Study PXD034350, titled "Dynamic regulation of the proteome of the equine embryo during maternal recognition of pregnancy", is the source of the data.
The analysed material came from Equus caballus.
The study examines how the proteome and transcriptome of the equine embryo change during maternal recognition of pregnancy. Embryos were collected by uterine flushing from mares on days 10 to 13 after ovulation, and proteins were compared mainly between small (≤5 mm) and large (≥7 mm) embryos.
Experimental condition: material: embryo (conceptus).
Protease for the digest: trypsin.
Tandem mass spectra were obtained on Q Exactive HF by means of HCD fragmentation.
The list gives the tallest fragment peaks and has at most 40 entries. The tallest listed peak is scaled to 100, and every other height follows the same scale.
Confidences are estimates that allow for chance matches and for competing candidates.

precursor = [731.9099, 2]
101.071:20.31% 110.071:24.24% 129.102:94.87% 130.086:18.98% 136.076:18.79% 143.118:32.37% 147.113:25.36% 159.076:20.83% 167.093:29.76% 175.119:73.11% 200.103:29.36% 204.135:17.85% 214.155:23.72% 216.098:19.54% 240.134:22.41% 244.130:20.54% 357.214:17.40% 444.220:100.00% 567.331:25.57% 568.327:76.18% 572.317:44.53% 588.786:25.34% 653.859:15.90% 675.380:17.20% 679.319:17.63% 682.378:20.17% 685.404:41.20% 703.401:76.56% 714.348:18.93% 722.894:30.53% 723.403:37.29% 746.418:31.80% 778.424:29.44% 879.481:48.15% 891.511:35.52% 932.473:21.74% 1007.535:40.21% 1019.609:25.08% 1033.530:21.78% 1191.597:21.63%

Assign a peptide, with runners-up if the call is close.
VGSLVQH(cam)LKPGDR - 0.90

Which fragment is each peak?
y1	175.119
y4	444.220
y5	572.317
y6	685.404
y7	879.481
y8	1007.535
y11 2+	653.859
y12 2+	682.378
b3	244.130
b4	357.214
b7	778.424
b8	891.511
b9	1019.609
a2	129.102
precursor-NH3 2+	723.403
Q immonium	101.071
H immonium	110.071

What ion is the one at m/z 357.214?
m/z 357.214 is b4: the first 4 residues (VGSL), charge 1+.

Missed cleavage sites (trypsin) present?
Missed cleavages: none.

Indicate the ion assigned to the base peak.
The identity of the m/z 444.220 peak is y4: the last 4 residues (PGDR), charge 1+.

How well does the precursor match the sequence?
Theory gives m/z 731.9099; the error is then 0.0 ppm.